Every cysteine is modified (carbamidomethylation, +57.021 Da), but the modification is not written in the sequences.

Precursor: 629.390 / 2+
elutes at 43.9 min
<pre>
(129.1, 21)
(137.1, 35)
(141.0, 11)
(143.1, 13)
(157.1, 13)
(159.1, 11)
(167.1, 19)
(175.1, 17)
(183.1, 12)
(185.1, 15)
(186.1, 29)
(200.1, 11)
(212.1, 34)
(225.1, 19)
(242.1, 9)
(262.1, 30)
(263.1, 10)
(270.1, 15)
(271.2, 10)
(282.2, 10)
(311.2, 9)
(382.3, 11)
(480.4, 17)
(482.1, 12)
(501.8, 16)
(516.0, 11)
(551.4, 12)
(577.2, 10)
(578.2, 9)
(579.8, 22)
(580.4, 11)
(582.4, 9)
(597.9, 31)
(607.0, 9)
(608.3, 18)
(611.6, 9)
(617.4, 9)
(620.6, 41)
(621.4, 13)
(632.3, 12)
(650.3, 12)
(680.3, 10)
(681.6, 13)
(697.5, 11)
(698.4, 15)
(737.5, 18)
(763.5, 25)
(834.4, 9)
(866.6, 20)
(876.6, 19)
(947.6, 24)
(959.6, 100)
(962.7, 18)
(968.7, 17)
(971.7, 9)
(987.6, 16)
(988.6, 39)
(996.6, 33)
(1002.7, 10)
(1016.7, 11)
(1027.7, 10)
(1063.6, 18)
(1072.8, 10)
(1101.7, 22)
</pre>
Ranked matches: {"VGVK[Label:13C(6)15N(2)]EELLAVGK[Label:13C(6)15N(2)]": "confident"}
Modifications: a heavy SILAC label on K4 and a heavy SILAC label on K12 | Molecular formula: C44[13C]12H100N10[15N]4O17 | Theoretical neutral mass: 1256.7675 Da | Explained intensity: 29% | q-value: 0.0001 | Protein's organism: Homo sapiens | Neutral mass: 1256.765 Da
Peak labels: 129.1 a2; 137.1 y1-H2O; 157.1 b2; 212.1 y2; 311.2 y3; 382.3 y4; 551.4 y10++; 620.6 p-H2O++; 632.3 b6-H2O; 737.5 y7; 763.5 b7; 866.6 y8; 876.6 b8; 947.6 b9; 1002.7 y9; 1101.7 y10

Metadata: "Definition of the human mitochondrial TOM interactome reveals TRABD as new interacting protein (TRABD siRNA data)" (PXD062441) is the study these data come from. Sample from Homo sapiens. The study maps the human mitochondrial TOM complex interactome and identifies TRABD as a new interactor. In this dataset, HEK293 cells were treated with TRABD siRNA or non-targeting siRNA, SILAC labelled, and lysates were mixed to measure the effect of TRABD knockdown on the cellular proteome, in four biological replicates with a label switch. Experimental condition: strain: HEK293 Flp-In T-REx; material: whole cell lysate; medium: SILAC DMEM high glucose with 10% dialyzed FBS; time: 72 h after siRNA transfection; silac mix: TRABD siRNA versus non-targeting siRNA. Protease: trypsin. Mass spectrometer: Orbitrap Ascend. Fragmentation method: HCD. Expect fragment mass errors of up to 0.5 m/z.